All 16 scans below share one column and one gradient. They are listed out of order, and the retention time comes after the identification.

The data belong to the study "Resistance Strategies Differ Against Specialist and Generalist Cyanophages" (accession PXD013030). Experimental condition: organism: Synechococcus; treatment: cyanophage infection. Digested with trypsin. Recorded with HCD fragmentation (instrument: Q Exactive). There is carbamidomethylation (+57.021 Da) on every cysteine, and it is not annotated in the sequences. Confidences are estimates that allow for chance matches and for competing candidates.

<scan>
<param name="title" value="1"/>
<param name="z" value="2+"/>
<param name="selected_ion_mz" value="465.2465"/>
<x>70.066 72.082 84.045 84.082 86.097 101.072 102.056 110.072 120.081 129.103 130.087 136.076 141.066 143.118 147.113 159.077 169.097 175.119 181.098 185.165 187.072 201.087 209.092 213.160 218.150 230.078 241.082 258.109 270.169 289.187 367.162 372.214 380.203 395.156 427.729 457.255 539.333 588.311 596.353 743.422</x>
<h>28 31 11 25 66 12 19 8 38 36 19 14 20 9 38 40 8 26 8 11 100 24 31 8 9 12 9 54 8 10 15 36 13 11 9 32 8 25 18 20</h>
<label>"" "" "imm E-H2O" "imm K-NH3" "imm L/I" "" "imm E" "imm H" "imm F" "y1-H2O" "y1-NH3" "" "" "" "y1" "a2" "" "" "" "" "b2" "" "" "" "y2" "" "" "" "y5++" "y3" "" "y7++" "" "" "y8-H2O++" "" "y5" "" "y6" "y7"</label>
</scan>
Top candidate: GEFGHIAAK (prob. 99%)
Eluted at 60.6 min

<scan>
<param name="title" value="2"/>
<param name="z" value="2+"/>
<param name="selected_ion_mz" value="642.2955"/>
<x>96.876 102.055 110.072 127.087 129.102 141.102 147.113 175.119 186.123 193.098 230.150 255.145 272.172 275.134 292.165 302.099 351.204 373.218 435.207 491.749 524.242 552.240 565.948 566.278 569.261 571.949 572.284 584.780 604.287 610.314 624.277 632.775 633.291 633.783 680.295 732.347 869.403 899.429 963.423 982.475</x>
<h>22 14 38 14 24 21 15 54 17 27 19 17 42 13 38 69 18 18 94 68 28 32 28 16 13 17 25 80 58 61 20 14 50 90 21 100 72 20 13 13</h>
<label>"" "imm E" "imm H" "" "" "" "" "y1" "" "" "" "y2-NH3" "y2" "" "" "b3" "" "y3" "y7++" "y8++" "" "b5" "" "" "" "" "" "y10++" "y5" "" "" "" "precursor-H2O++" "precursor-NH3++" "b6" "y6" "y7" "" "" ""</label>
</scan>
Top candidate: DGELHQCATPR (prob. 99%)
Eluted at 51.5 min

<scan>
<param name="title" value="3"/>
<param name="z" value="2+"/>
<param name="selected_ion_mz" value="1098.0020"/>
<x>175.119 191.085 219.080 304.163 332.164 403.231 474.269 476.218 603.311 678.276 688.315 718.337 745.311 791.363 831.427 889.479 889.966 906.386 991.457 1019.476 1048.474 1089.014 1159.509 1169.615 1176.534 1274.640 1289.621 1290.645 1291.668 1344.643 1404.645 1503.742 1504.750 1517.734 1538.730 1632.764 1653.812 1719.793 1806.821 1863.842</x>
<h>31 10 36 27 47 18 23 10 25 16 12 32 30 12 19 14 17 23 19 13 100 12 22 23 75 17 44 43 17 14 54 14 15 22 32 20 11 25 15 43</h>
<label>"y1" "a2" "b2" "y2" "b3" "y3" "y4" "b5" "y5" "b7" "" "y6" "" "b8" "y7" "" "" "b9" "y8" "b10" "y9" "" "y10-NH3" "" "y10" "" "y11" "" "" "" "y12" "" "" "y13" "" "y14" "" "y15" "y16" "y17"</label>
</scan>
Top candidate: M(ox)ALGSSDLDIQGCIDEAVER (prob. 99%)
Eluted at 179.9 min

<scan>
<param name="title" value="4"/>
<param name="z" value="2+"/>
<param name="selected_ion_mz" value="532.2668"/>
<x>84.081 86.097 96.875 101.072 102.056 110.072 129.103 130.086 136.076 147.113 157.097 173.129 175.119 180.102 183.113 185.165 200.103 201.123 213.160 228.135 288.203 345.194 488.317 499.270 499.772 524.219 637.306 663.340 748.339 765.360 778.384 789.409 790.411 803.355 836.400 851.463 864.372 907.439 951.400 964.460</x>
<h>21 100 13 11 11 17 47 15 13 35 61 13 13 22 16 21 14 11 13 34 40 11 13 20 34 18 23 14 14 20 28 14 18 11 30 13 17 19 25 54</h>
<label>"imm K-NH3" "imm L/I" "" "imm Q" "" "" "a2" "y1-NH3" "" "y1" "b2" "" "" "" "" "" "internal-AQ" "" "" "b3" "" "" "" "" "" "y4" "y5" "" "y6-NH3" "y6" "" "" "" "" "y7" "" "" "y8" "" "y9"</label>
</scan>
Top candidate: VGAAQIDMMK (prob. 99%)
Eluted at 106.3 min

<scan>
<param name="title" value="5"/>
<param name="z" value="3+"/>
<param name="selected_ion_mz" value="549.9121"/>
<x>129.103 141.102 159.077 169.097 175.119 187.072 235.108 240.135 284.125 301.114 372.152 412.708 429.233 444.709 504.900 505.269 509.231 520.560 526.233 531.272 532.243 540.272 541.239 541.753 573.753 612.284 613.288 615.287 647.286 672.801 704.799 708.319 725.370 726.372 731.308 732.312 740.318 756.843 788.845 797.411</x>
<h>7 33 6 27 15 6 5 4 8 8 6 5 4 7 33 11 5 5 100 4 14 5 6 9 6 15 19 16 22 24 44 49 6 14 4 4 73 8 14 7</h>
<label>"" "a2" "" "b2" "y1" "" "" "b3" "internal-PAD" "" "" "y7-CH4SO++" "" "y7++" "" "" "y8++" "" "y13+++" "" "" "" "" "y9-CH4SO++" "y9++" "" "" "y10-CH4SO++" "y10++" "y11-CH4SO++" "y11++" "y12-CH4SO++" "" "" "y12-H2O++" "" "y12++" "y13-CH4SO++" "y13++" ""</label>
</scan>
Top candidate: APADFEEM(ox)RGHSER (prob. 99%)
Eluted at 53.4 min

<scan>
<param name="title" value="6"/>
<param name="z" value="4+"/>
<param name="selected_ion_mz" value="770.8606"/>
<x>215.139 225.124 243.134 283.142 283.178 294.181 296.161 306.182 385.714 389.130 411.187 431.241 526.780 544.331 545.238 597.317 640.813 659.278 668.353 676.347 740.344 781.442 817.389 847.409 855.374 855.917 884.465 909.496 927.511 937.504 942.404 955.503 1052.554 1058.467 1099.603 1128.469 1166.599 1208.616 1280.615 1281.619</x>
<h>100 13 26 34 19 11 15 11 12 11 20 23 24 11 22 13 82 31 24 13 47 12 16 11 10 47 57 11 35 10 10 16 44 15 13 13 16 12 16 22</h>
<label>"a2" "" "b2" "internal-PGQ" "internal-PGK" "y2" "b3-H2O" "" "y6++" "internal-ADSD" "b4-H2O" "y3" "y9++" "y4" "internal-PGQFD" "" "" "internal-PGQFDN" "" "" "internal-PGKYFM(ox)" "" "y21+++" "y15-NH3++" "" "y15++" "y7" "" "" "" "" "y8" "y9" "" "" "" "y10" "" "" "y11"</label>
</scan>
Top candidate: EIADSDPGKYFM(ox)PGQFDNPANPEIHFK (prob. 99%)
Eluted at 168.8 min

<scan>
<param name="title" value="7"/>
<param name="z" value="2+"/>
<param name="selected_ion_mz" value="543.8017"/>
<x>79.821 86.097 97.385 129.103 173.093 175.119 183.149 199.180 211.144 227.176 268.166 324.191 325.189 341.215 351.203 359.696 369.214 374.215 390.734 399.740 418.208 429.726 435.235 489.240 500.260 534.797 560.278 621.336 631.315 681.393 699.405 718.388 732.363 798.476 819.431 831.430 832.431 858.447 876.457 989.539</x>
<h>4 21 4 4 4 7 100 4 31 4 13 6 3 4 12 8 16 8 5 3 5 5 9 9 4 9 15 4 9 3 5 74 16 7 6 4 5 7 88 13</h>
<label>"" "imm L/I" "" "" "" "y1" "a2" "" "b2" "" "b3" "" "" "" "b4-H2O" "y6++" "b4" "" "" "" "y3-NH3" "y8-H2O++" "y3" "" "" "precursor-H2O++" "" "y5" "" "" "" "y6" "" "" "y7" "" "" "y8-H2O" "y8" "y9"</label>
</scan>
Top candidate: PIGTPSVPYR (prob. 99%)
Eluted at 106.1 min

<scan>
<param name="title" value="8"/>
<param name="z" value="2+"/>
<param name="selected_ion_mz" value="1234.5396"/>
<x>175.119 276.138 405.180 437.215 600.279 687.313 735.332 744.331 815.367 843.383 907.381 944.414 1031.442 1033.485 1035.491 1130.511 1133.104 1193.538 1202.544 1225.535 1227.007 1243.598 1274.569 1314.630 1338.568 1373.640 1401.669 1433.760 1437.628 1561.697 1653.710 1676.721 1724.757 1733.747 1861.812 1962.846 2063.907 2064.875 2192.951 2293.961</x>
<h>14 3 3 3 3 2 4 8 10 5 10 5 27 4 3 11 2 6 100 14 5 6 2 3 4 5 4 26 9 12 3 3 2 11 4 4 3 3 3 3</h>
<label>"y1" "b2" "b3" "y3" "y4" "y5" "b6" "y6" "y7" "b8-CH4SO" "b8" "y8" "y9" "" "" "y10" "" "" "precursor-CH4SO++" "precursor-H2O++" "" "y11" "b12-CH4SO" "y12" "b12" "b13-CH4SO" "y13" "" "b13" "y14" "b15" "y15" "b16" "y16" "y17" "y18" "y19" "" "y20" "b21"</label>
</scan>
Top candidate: KM(ox)ETTQGDCSALVSEAGSYFDR (prob. 99%)
Eluted at 160.2 min

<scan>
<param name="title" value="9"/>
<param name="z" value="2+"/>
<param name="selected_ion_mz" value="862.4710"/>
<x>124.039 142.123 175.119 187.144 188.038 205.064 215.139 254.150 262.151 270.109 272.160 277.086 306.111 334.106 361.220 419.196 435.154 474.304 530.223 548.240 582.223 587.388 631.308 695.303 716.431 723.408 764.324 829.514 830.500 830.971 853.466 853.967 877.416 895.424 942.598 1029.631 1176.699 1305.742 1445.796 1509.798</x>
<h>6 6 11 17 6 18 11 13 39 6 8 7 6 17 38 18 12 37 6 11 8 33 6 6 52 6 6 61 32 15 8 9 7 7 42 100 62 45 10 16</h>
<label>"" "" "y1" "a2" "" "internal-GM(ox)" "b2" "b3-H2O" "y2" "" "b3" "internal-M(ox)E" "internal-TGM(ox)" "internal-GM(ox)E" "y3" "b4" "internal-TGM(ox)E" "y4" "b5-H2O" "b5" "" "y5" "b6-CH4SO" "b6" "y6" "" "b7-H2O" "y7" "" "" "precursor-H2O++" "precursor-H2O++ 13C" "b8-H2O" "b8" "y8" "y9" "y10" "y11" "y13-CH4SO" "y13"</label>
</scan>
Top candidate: LTGM(ox)EFSLLELLVSR (prob. 99%)
Eluted at 228.0 min

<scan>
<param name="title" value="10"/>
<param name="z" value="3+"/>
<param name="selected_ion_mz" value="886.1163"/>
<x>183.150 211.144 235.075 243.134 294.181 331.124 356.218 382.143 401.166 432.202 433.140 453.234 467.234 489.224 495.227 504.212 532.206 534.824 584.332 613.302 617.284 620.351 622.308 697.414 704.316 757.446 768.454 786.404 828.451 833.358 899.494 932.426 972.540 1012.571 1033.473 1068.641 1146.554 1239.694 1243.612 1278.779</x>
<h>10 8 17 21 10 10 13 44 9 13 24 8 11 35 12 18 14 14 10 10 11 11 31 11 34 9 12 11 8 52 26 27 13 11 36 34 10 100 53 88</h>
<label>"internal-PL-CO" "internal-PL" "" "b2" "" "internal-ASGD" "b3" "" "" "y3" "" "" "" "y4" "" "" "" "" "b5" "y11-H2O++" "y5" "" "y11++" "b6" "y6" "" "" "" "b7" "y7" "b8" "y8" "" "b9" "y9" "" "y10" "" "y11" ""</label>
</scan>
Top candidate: LELVELMALASGDAPLTVESQGPCR (prob. 99%)
Likely interfering peptide: MADDVPAVEALLEELR, charge 2, m/z 885.95; its peaks: b4 = 433.140, b5 = 532.206, y8 = 972.540, y11 = 1239.694
Eluted at 227.8 min

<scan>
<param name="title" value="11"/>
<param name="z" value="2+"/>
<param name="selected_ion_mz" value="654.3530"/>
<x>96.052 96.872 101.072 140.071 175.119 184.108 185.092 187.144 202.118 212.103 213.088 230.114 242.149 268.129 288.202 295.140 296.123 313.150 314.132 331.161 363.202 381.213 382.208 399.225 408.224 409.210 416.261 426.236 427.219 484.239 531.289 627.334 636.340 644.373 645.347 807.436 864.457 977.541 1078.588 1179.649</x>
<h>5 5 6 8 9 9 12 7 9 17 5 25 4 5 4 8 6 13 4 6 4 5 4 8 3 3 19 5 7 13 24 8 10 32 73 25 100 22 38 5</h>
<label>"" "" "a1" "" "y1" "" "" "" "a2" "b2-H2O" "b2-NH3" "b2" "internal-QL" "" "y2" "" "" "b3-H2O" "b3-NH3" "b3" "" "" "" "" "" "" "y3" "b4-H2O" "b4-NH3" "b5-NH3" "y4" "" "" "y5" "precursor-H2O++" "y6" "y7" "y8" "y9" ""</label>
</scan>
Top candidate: QTTLGYIDQLR (prob. 99%)
Eluted at 151.3 min

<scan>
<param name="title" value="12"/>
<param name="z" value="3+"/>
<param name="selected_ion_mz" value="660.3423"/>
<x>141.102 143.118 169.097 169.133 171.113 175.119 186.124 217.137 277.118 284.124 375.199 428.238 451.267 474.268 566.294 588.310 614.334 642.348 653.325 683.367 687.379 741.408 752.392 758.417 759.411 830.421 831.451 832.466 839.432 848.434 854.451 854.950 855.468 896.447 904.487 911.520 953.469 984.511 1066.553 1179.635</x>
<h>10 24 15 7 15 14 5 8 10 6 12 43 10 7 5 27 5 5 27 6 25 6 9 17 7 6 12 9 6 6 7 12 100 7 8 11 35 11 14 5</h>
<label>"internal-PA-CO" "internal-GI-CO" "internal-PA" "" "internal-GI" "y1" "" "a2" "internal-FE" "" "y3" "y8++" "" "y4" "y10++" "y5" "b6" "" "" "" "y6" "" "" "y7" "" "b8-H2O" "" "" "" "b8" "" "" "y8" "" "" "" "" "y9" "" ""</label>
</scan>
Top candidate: LMQGIASFFEPAVNVAER (prob. 99%)
Eluted at 224.0 min

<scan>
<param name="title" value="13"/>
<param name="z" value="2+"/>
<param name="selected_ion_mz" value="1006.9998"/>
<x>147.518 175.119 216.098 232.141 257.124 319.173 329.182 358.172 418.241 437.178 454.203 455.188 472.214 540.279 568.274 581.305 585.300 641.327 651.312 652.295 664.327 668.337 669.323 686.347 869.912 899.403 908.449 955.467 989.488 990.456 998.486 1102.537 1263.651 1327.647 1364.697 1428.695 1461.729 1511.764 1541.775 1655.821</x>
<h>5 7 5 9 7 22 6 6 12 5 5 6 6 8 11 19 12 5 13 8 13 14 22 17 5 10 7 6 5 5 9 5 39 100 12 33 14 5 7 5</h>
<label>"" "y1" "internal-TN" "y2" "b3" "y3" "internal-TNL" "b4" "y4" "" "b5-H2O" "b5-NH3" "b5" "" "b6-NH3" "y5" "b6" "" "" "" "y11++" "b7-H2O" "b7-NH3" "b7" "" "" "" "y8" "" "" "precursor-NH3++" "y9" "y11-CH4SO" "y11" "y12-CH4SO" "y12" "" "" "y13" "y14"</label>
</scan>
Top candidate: AGQTNLTPQFM(ox)QVYVSGR (prob. 99%)
Eluted at 143.3 min

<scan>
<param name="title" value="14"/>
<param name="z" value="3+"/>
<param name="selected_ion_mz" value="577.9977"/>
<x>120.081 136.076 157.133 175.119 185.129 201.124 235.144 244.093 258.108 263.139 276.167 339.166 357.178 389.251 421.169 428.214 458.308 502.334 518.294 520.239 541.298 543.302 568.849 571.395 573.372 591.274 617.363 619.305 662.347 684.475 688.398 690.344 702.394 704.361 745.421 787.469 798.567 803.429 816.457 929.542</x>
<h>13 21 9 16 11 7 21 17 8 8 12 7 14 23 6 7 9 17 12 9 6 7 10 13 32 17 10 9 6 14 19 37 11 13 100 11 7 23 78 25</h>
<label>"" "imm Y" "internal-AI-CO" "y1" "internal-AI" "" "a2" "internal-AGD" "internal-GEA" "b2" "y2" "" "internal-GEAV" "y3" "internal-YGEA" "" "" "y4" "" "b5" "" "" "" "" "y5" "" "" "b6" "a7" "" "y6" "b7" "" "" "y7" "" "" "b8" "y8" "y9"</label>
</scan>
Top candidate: VYGEAVAILAGDALLTR (prob. 90%)
Eluted at 224.9 min

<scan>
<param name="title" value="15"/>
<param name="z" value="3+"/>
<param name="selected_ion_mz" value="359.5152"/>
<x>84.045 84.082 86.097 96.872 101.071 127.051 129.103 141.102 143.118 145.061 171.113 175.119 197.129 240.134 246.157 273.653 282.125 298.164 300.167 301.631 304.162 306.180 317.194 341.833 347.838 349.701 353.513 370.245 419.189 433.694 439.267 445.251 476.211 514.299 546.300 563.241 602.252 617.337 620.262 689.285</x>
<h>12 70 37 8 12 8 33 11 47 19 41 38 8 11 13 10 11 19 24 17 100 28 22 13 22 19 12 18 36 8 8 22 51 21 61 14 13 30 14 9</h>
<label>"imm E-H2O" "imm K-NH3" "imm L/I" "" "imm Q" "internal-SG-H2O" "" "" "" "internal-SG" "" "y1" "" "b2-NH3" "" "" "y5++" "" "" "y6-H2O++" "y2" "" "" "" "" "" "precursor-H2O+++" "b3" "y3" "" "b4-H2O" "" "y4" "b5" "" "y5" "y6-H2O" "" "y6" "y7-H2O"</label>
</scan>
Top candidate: KQLSGSGDER (prob. 99%)
Eluted at 43.4 min

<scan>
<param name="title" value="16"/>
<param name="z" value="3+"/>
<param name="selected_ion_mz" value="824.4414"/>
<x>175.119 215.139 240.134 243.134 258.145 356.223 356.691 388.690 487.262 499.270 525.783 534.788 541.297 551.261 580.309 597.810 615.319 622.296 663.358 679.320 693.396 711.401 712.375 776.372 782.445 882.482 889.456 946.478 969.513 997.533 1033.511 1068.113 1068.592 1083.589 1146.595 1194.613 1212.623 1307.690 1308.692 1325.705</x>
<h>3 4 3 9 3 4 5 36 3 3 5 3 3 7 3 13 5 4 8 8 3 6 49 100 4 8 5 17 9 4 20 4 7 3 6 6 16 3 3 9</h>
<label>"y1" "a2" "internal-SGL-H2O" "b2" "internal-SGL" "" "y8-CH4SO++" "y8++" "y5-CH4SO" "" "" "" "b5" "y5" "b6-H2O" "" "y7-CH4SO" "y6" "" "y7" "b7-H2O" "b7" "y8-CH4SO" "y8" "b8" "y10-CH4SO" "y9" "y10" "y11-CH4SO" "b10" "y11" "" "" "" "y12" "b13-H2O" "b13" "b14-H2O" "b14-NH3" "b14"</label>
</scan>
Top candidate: ELIGQGIANTASGLLSGLPGAGATM(ox)R (prob. 99%)
Eluted at 222.5 min